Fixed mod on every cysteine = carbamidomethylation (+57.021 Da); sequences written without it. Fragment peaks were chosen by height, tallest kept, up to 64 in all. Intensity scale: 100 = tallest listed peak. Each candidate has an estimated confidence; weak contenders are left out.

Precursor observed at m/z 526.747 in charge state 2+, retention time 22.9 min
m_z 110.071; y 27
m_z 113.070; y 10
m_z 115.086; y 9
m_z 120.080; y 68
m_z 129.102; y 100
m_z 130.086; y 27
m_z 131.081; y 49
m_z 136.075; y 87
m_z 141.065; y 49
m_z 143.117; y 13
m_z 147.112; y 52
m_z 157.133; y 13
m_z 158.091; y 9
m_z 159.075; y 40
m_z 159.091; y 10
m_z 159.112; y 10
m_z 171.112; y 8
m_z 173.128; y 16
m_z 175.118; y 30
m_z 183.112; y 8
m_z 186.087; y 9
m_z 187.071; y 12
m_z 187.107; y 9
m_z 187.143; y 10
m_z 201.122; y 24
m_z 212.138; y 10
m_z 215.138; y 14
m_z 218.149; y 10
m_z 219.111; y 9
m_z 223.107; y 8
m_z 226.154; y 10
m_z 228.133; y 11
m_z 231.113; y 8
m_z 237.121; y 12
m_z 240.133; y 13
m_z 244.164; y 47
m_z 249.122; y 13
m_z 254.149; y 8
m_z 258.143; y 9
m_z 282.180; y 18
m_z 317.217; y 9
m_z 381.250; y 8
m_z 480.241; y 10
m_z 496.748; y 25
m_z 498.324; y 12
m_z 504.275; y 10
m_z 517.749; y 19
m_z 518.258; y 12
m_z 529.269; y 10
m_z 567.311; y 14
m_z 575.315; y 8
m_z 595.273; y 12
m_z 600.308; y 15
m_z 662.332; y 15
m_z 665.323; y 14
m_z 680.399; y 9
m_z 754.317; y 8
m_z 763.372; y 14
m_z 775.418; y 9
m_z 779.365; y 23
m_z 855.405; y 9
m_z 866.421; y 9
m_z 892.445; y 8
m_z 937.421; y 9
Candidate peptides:
* ADGTIDFADK (0.70)
* none of these (0.30)
Precursor neutral mass: 1051.479 Da
Identified fragments:
129.102,y1-H2O
120.080,Imm-F
147.112,y1
159.075,a2
130.086,y1-NH3
187.071,b2
595.273,y5
480.241,y4
866.421,y8

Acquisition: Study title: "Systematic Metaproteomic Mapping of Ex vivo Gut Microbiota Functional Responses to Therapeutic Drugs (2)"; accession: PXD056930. The sample: organism: human gut metagenome; material: feces (ex vivo cultured gut microbiota). Cleavage enzyme: trypsin. For these measurements the instrument was Orbitrap Exploris 480 and fragmentation was done by HCD.